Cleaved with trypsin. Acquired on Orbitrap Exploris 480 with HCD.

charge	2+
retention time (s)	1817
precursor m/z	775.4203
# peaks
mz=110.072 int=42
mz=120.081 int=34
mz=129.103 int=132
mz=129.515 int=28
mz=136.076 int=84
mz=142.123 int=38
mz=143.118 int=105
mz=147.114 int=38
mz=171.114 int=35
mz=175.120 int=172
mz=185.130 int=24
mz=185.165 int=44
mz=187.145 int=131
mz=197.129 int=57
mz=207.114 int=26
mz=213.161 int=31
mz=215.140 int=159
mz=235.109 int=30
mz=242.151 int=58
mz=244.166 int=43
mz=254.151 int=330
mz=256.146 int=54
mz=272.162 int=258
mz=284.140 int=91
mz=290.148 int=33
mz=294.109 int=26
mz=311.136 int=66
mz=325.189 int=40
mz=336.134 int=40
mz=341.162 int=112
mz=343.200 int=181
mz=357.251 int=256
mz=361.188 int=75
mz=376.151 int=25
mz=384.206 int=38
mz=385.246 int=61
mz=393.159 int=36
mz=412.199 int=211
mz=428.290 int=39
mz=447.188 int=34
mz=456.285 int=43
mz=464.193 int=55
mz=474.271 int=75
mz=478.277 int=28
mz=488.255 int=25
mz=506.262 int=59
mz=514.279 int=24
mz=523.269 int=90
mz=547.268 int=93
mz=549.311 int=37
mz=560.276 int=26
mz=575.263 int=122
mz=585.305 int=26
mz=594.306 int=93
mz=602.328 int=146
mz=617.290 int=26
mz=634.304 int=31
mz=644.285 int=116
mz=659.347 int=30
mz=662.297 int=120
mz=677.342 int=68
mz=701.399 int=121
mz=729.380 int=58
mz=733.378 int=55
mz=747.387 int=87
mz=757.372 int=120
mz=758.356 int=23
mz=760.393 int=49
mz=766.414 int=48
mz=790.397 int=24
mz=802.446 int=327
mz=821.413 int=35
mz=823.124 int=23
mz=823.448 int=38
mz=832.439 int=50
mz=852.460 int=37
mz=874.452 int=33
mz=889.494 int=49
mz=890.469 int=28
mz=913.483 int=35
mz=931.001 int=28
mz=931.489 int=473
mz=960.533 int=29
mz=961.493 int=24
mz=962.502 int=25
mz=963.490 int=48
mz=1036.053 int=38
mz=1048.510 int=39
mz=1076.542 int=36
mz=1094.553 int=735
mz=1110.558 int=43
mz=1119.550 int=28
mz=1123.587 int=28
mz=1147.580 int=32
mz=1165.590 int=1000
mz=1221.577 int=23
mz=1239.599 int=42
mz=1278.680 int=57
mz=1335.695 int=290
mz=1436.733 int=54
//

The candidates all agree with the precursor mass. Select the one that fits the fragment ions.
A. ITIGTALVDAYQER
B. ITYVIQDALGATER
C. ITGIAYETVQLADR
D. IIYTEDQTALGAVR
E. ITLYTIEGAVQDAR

Selected: C, ITGIAYETVQLADR. The matched b and y ions number 6 for A, 4 for B, 17 for C, 2 for D and 7 for E.

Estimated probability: 0.99
Fragment ions:
mz,ion
175.120,y1
290.148,y2
361.188,y3
474.271,y4
602.328,y5
701.399,y6
802.446,y7
931.489,y8
1094.553,y9
1165.590,y10
1278.680,y11
1335.695,y12
1436.733,y13
215.140,b2
272.162,b3
385.246,b4
456.285,b5
585.305,y5-NH3
913.483,y8-H2O
1147.580,y10-H2O
659.347,y12-H2O++
197.129,b2-H2O
254.151,b3-H2O
187.145,a2
244.166,a3
357.251,a4
428.290,a5
766.414,precursor-H2O++
143.118,internal GI-CO
171.114,internal GI
185.130,internal IA
207.114,internal AY-CO
235.109,internal AY
242.151,internal QL
343.200,internal TGIA
136.076,Imm-Y